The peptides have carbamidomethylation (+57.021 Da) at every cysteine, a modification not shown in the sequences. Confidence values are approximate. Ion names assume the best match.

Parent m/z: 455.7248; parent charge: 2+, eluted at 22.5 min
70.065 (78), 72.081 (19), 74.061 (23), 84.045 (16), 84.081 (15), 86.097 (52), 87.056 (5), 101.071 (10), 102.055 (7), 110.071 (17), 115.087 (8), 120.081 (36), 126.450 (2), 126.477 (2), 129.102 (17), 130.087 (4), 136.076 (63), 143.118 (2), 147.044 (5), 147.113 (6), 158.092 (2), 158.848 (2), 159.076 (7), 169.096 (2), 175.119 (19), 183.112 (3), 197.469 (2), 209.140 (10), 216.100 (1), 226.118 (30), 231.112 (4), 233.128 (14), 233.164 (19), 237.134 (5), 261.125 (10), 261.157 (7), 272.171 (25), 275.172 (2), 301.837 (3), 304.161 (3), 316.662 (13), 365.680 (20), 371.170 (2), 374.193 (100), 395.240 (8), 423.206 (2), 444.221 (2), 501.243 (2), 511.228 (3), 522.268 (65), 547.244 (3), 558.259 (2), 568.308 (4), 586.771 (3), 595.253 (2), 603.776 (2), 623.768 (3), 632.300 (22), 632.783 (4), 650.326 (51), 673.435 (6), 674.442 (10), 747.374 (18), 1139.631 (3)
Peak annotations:
- y1 +R, 175.119
- y2 +E, 304.161
- y4 +FA, 522.268
- y5 +Q, 650.326
- y6 +P, 747.374
- y6(2+), 374.193
- b2 +YP, 261.125
- y1-NH3, 158.092
- y5-H2O(2+), 316.662
- y6-NH3(2+), 365.680
- b3-H2O, 371.170
- a2, 233.128
- int(PQ), 226.118
- int(PQFA), 444.221
- imm(P), 70.065
- imm(E-H2O), 84.045
- imm(Q), 101.071
- imm(E), 102.055
- imm(F), 120.081
- imm(Y), 136.076
Leading candidate: YPQFAER (confidence 95%)
Modified residues: none | Calculated mass: 909.4345 Da | Explained intensity: 62% | From protein: Ubiquitin carboxyl-terminal hydrolase (SMACR_06800, A0A8S8ZPZ3) | Residues: 180-186 | Taxon: Sordaria macrospora | Residues whose order the peaks leave open: F4-A5

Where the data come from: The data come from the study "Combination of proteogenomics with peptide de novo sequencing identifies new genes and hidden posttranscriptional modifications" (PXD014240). Sample: Sordaria macrospora. Recorded for this sample: strain: R19027 (wild type); genotype: wild type; genome: PRJNA391581; material: mycelium; time: 7 days; medium: BMM liquid medium; method: trypsin digestion, pH 8. Digestion enzyme: trypsin.